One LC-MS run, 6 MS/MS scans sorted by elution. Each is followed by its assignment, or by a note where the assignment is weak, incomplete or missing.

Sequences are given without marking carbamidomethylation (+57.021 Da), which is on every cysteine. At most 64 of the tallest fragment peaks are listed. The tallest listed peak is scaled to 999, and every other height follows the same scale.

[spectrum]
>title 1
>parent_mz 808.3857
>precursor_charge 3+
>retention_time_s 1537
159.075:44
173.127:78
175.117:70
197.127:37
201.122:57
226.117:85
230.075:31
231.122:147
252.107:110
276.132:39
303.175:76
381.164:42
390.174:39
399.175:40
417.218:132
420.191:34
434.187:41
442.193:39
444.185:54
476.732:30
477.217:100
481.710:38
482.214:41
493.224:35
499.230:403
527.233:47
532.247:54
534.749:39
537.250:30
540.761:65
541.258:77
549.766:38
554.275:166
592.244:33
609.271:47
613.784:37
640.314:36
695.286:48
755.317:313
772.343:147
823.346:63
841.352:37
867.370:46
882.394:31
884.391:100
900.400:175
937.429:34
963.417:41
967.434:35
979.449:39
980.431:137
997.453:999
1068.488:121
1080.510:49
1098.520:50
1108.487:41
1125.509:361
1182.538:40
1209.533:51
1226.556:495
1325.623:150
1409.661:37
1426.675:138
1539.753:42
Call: NDKHNFQLTVTGAPQW(diox)HNQR, probable
Molecular formula: C104H155N35O33; Explained intensity: 88%
Identified fragments:
m/z 159.075: internal TG
m/z 173.127: internal TV-CO
m/z 175.117: y1
m/z 201.122: internal TV
m/z 226.117: internal PQ
m/z 230.075: b2
m/z 252.107: internal HN
m/z 276.132: internal FQ
m/z 303.175: y2
m/z 390.174: internal NFQ
m/z 399.175: internal HNF
m/z 417.218: y3
m/z 434.187: b7-NH3++
m/z 442.193: y6-NH3++
m/z 444.185: internal PQW(diox)
m/z 477.217: b4-H2O
m/z 499.230: y7++
m/z 527.233: internal HNFQ
m/z 534.749: y8++
m/z 537.250: y4-NH3
m/z 540.761: b9-H2O++
m/z 541.258: b9-NH3++
m/z 549.766: b9++
m/z 554.275: y4
m/z 592.244: b5-NH3
m/z 609.271: b5
m/z 613.784: y10++
m/z 695.286: internal PQW(diox)HN
m/z 755.317: y5-NH3
m/z 772.343: y5
m/z 823.346: internal PQW(diox)HNQ
m/z 867.370: b7-NH3
m/z 884.391: b7
m/z 900.400: y6
m/z 980.431: y7-NH3
m/z 997.453: y7
m/z 1068.488: y8
m/z 1080.510: b9-H2O
m/z 1098.520: b9
m/z 1108.487: y9-NH3
m/z 1125.509: y9
m/z 1209.533: y10-NH3
m/z 1226.556: y10
m/z 1325.623: y11
m/z 1409.661: b13-NH3
m/z 1426.675: y12
m/z 1539.753: y13

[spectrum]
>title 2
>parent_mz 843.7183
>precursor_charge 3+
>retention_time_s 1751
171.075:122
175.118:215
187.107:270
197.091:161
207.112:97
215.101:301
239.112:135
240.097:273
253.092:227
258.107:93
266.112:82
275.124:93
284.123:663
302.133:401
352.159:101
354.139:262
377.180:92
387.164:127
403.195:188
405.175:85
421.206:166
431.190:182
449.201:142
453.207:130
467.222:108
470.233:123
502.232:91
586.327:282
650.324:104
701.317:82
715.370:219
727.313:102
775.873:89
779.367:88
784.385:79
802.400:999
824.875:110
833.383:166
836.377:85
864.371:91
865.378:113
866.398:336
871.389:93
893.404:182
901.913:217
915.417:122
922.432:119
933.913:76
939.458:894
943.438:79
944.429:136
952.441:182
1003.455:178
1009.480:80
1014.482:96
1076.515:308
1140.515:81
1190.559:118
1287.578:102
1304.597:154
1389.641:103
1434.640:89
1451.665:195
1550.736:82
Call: (+26)-TSSFLTHDVFNNHHSESQLM(ox)R, probable
Explained intensity: 71%
Identified fragments:
m/z 175.118: y1
m/z 187.107: a2
m/z 197.091: b2-H2O
m/z 215.101: b2
m/z 284.123: b3-H2O
m/z 302.133: b3
m/z 352.159: internal HDV
m/z 354.139: internal THD
m/z 421.206: a4
m/z 431.190: b4-H2O
m/z 449.201: b4
m/z 453.207: internal THDV
m/z 467.222: internal LTHD
m/z 470.233: y8-CH4SO++
m/z 502.232: y8++
m/z 586.327: y5-CH4SO
m/z 650.324: y5
m/z 715.370: y6-CH4SO
m/z 779.367: y6
m/z 802.400: y7-CH4SO
m/z 833.383: y14-CH4SO++
m/z 865.378: y14++
m/z 866.398: y7
m/z 901.913: y15-CH4SO++
m/z 915.417: b8
m/z 933.913: y15++
m/z 939.458: y8-CH4SO
m/z 1003.455: y8
m/z 1014.482: b9
m/z 1076.515: y9-CH4SO
m/z 1140.515: y9
m/z 1190.559: y10-CH4SO
m/z 1304.597: y11-CH4SO
m/z 1389.641: b12
m/z 1451.665: y12-CH4SO
m/z 1550.736: y13-CH4SO

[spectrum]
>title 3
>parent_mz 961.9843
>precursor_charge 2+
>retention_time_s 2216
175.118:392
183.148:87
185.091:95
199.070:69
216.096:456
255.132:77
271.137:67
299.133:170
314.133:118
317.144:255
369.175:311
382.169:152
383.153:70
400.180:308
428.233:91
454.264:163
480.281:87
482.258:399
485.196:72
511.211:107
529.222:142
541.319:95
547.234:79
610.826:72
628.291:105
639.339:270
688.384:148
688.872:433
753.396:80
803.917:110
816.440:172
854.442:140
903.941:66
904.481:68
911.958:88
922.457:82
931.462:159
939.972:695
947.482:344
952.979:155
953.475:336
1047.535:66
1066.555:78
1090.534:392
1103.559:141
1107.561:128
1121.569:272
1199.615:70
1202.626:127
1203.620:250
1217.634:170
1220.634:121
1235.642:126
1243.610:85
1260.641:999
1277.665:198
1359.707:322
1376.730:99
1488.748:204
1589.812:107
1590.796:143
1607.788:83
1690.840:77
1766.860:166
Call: TNTTEVGLE(me)MQFLNRR, probable
Molecular formula: C81H135N25O27S; Explained intensity: 63%
Identified fragments:
m/z 175.118: y1
m/z 199.070: b2-NH3
m/z 216.096: b2
m/z 299.133: b3-H2O
m/z 317.144: b3
m/z 400.180: b4-H2O
m/z 428.233: y3-NH3
m/z 529.222: b5-H2O
m/z 541.319: y4-NH3
m/z 547.234: b5
m/z 610.826: y9++
m/z 628.291: b6-H2O
m/z 639.339: y10++
m/z 688.384: y5-NH3
m/z 688.872: y11++
m/z 753.396: y12++
m/z 803.917: y13++
m/z 816.440: y6-NH3
m/z 854.442: y14++
m/z 947.482: y7-NH3
m/z 952.979: prec-H2O++
m/z 953.475: prec-NH3++
m/z 1090.534: y8-NH3
m/z 1107.561: y8
m/z 1202.626: y9-H2O
m/z 1203.620: y9-NH3
m/z 1220.634: y9
m/z 1260.641: y10-NH3
m/z 1277.665: y10
m/z 1359.707: y11-NH3
m/z 1376.730: y11
m/z 1488.748: y12-NH3
m/z 1589.812: y13-NH3
m/z 1690.840: y14-NH3

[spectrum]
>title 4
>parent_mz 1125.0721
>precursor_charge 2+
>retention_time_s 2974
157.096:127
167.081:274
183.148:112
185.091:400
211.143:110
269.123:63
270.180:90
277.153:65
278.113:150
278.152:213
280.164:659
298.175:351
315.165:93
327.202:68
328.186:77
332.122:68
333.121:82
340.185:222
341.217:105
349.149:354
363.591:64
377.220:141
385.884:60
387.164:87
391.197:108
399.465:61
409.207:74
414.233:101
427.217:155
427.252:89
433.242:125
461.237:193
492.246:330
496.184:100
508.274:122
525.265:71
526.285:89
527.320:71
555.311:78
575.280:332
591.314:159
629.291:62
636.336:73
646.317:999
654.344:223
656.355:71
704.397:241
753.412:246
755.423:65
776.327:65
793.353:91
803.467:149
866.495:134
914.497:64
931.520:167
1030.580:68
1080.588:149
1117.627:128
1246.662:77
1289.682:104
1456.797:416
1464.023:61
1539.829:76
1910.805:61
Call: (+26)-ASIYNAM(ox)PIESVQVLVDVMK, probable
Explained intensity: 82%
Identified fragments:
m/z 157.096: a2
m/z 167.081: b2-H2O
m/z 183.148: internal PI-CO
m/z 185.091: b2
m/z 211.143: internal PI
m/z 270.180: a3
m/z 277.153: internal IY
m/z 278.113: internal YN
m/z 278.152: y2
m/z 280.164: b3-H2O
m/z 298.175: b3
m/z 315.165: internal SVQ
m/z 327.202: internal VQV
m/z 328.186: internal LVD
m/z 333.121: internal NAM(ox)
m/z 340.185: internal PIE
m/z 341.217: internal QVL
m/z 349.149: internal YNA
m/z 377.220: y3
m/z 391.197: internal IYN
m/z 414.233: internal SVQV
m/z 427.217: internal PIES
m/z 427.252: internal VLVD
m/z 433.242: a4
m/z 461.237: b4
m/z 492.246: y4
m/z 496.184: internal YNAM(ox)
m/z 526.285: internal PIESV
m/z 575.280: b5
m/z 591.314: y5
m/z 629.291: b6-NH3
m/z 646.317: b6
m/z 654.344: internal PIESVQ
m/z 704.397: y6
m/z 776.327: b7-NH3
m/z 793.353: b7
m/z 803.467: y7
m/z 914.497: y8-NH3
m/z 931.520: y8
m/z 1117.627: y10
m/z 1246.662: y11
m/z 1456.797: y13
m/z 1539.829: y14-CH4SO

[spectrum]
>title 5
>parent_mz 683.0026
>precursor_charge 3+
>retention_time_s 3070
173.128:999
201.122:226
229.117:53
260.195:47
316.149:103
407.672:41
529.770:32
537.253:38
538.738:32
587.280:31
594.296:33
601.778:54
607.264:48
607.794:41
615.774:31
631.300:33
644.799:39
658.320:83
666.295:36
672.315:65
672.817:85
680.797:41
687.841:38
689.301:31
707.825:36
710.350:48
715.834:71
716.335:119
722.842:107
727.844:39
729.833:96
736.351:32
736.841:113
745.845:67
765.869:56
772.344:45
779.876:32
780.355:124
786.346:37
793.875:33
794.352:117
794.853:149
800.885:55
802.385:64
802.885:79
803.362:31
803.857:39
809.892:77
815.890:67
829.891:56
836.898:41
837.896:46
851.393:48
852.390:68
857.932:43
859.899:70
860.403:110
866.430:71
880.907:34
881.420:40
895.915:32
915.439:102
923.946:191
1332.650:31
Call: unidentified

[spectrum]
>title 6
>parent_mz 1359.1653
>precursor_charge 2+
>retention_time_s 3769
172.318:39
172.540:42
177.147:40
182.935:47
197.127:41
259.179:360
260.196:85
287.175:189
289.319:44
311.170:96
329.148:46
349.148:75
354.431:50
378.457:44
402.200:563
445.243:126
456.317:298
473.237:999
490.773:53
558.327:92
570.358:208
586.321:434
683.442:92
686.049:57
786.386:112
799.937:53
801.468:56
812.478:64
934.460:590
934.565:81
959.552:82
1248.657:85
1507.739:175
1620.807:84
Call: (+26)-FIDALYNAYIGSDASMFEINPVLK, probable
Explained intensity: 86%
Identified fragments:
m/z 197.127: internal PV
m/z 259.179: a2
m/z 260.196: y2
m/z 287.175: b2
m/z 311.170: internal NPV
m/z 349.148: internal YNA
m/z 402.200: b3
m/z 445.243: a4
m/z 456.317: y4
m/z 473.237: b4
m/z 558.327: a5
m/z 570.358: y5
m/z 586.321: b5
m/z 683.442: y6
m/z 812.478: y7
m/z 934.460: b8
m/z 959.552: y8
m/z 1248.657: y11
m/z 1507.739: y14
m/z 1620.807: y15

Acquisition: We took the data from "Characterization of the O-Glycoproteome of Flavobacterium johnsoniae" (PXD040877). Source species: Flavobacterium johnsoniae UW101. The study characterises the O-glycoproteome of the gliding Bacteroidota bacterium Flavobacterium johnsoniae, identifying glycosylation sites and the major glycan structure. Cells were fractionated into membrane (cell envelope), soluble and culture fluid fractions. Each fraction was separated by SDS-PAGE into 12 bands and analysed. Sample conditions: strain: UW101; material: soluble fraction; extract: SDS-PAGE gel bands, trypsin digest. The digest was prepared with trypsin. Tandem mass spectra were obtained on Orbitrap Fusion Lumos.